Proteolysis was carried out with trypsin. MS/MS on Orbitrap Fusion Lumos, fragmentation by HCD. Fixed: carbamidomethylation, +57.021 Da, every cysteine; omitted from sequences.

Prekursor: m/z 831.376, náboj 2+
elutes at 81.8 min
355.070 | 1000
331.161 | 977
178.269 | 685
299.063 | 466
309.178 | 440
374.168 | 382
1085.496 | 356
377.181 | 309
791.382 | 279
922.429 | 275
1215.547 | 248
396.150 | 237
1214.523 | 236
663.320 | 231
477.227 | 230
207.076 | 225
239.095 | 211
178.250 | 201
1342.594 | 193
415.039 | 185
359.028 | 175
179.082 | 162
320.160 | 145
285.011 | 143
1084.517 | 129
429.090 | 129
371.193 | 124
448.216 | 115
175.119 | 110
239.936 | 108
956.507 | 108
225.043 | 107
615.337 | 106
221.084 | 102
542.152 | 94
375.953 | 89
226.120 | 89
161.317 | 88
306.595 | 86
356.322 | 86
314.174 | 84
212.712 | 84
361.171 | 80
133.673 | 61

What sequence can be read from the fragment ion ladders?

The neutral mass of the precursor (m/z 831.376, 2+) is 1660.737 Da.

Take water plus a proton (19.018) as the start and read the y series from the C-terminus:
y1 175.119: +156.101 = R
y 477.227: +302.108 = a stretch of undetermined residues
y 663.320: +186.093 = a gap that fits W, or S + V (order open)
y 791.382: +128.062 = Q
y 922.429: +131.047 = M
y 1085.496: +163.067 = Y
y 1214.523: +129.027 = E
y 1342.594: +128.071 = a gap that fits Q, or A + G (order open)
How far from the last y ion to MH+? 319.15 = a gap that fits R + Y (order open)

In the b series, reading runs from the N-terminus and begins at a proton (1.007):
b1 207.076: +206.069 = Y with the terminal +43.01
b2 320.160: +113.084 = L/I
b3 377.181: +57.021 = G
b4 448.216: +71.035 = A

These steps get as far as (carb)-YLGAEYMQ<gap 186.093><gap 302.108>R, leaving the gaps open. Leu and Ile weigh the same, so both are written L.

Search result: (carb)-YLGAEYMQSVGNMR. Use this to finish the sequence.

Gap 186.093 -> SV (186.100)
Gap 302.108 -> GNM (302.105)
Total: 1660.734 Da calculated, 1660.737 Da from the precursor.

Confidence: fairly confident, 85%
Ion assignments:
mz,ion
1085.50,y9
377.18,b3
791.38,y7
922.43,y8
1214.52,y10
663.32,y6
477.23,y4
207.08,b1
1342.59,y12
179.08,a1
320.16,b2
371.19,internal LGAE
448.22,b4
175.12,y1